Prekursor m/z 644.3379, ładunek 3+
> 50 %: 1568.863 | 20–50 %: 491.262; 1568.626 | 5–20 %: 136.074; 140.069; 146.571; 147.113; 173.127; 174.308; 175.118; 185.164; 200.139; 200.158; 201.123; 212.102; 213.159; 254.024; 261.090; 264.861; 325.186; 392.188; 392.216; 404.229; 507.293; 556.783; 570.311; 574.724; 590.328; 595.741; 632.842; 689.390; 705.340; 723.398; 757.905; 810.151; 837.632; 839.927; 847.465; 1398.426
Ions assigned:
147.113: y1 +K
404.229: y3 +WA
491.262: y4 +S
590.328: y5 +V
689.390: y6 +V
847.465: y8 +GT
325.186: b3 +LPN
723.398: b7
200.139: y2-H2O
201.123: y2-NH3
507.293: b5-H2O
Match: LPNLSPTMETGTVVSWAK
Confidence: 90%
Calculated mass: 1929.9870 Da; Explained intensity: 27%; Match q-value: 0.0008; Neutral mass: 1929.992 Da; Order not fixed by the main ion series: L1-N3, L4-T7, M8-T10, G11-T12, W16-A17

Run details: The sample was obtained from Schistosoma mansoni. Experimental condition: material: esophageal fragment of adult worm; time: adult, 45 days after mouse infection. Protease: trypsin. MS used: Q Exactive HF.